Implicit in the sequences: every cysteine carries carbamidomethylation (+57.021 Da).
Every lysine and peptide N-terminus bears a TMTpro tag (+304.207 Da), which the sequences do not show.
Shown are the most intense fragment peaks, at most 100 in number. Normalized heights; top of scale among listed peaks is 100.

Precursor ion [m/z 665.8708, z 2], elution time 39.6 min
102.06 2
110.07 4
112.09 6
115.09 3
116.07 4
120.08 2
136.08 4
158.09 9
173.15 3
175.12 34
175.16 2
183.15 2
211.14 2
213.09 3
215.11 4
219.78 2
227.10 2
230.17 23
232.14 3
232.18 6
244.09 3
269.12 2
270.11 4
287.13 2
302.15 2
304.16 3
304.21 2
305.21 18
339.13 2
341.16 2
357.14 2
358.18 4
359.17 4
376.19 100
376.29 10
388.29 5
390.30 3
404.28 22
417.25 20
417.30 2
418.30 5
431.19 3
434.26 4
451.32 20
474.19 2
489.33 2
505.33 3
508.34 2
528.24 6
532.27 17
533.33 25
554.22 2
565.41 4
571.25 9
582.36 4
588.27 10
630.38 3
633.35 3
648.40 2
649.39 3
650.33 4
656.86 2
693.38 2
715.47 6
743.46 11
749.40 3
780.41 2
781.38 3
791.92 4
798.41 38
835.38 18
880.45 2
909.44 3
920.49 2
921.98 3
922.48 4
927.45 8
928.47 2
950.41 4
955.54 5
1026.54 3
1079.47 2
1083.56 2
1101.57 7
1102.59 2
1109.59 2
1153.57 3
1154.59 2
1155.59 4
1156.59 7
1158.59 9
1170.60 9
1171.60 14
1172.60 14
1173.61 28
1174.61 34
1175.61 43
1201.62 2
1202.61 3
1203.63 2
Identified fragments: 175.12 [y1], 232.14 [y2], 376.19 [y4], 588.27 [y6], 798.41 [y8], 927.45 [y9], 404.28 [b1], 533.33 [b2], 630.38 [b3], 743.46 [b4], 955.54 [b6], 158.09 [y1-NH3], 215.11 [y2-NH3], 302.15 [y3-NH3], 358.18 [y4-H2O], 359.17 [y4-NH3], 474.19 [y5-NH3], 571.25 [y6-NH3], 780.41 [y8-H2O], 781.38 [y8-NH3], 909.44 [y9-H2O], 376.29 [a1], 505.33 [a2], 715.47 [a4], 656.86 [prec-H2O 2+], 183.15 [internal PL-CO], 211.14 [internal PL], 213.09 [internal PD], 227.10 [internal EP], 270.11 [internal PDG], 357.14 [internal PDGS], 102.06 [imm. E], 112.09 [imm. R-NH3], 305.21 [intact tag]
Candidate peptides:
#1 VEPLPDGSGR (very high)
Mods: only the fixed ones
Chemical formula: C51[13C]7H96N14[15N]2O19
Theoretical neutral mass: 1329.7213 Da
Precursor mass error: +4.3 ppm
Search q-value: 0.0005
Observed mass: 1329.727 Da

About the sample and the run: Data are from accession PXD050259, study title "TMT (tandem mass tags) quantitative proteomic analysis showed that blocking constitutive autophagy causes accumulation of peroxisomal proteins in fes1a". Organism(s): Arabidopsis thaliana. Conditions of this sample: material: seedlings; medium: MS solid medium. Digested with trypsin. Mass spectrometer: Q Exactive HF. Fragmentation method: HCD.